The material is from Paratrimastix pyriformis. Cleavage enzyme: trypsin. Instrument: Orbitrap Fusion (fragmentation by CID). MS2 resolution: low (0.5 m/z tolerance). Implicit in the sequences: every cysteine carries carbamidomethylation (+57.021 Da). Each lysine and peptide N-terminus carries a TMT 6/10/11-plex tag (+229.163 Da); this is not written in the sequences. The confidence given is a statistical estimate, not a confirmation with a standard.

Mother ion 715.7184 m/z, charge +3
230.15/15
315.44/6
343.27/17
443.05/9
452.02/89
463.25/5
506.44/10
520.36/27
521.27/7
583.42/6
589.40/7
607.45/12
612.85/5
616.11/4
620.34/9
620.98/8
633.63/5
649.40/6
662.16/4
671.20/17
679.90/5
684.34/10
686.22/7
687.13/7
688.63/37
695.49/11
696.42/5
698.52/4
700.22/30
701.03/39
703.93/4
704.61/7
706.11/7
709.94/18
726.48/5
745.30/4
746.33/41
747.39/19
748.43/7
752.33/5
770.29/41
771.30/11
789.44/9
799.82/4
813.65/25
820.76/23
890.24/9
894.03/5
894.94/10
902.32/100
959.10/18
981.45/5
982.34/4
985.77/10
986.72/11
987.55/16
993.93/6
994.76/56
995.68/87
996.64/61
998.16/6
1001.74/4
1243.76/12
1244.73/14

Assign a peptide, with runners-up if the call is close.
LYTYPNFDRPEGSK (99%)

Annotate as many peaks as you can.
y(13)++ or y(6): 902.32
y(6)++: 452.02
y(5): 746.33
y(11)++ or b(4): 770.29
y(10)++: 688.63
b(9)++: 700.22
y(3): 520.36
b(11)++: 813.65
y(12)++: 820.76
y(5) M+1: 747.39
precursor-H2O+++: 709.94
b(1): 343.27
b(3): 607.45
b(8): 1243.76
b(2): 506.44
y(3) M+1: 521.27
b(3)-H2O: 589.40
y(4): 649.40
y(2): 463.25
b(6): 981.45

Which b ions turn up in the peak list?
b1, b2, b3, b6, b8, b9 and b11.

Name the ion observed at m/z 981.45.
At m/z 981.45: b(6), corresponding to the first 6 residues (LYTYPN), charge 1+.

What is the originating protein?
Eukaryotic translation initiation factor 2A (PAPYR_1097, A0ABQ8UXZ4), residues 220 to 233.